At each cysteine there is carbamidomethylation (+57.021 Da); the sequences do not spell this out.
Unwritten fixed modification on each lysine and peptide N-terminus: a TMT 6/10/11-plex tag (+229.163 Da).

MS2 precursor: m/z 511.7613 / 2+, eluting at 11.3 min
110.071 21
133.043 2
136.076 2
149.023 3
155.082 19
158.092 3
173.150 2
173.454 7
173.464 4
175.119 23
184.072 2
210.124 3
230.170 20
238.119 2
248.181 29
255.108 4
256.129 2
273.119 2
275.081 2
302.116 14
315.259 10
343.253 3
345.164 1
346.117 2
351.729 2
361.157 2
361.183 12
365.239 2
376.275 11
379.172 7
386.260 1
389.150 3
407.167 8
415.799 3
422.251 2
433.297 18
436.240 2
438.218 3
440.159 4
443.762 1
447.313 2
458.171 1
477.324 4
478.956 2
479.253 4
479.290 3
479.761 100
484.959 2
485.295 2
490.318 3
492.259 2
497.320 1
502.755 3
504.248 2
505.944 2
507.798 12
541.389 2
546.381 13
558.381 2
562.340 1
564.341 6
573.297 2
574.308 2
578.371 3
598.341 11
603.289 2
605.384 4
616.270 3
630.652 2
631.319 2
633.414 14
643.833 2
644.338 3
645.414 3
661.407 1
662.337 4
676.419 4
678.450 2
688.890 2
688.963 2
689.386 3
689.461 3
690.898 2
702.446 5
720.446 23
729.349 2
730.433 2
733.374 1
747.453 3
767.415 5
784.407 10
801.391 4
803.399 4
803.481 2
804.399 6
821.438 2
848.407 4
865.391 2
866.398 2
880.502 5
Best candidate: IM(ox)GDADR
ID confidence: 0.90
Chemical formula: C38[13C]4H72N11[15N]O15S
Calculated monoisotopic mass: 1021.5065 Da
Mass error: +1.5 ppm
Share of listed intensity explained: 35%
Bonds covered: 4 of 6
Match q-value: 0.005
From protein: Nuclease EXOG, mitochondrial (EXOG, Q9Y2C4)
Organism: Homo sapiens
Neutral mass: 1021.508 Da
Order not fixed by the main ion series: M2-D4
Interpreted peaks: 158.092 -> y1-NH3, 175.119 -> y1, 230.170 -> tag ion, 273.119 -> y2-NH3, 315.259 -> a1, 343.253 -> b1, 361.183 -> y3, 479.761 -> p-CH4SO^2, 502.755 -> p-H2O^2, 598.341 -> b4-CH4SO, 616.270 -> y6-CH4SO, 662.337 -> b4, 733.374 -> b5, 784.407 -> b6-CH4SO, 848.407 -> b6

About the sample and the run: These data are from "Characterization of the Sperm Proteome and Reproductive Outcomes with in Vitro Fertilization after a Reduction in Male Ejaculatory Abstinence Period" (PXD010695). The analysed material came from Homo sapiens. The sample: material: sperm from semen; clinical group: normal. Protein cleavage by trypsin. Mass spectrometer: Orbitrap Fusion. Fragmentation method: HCD.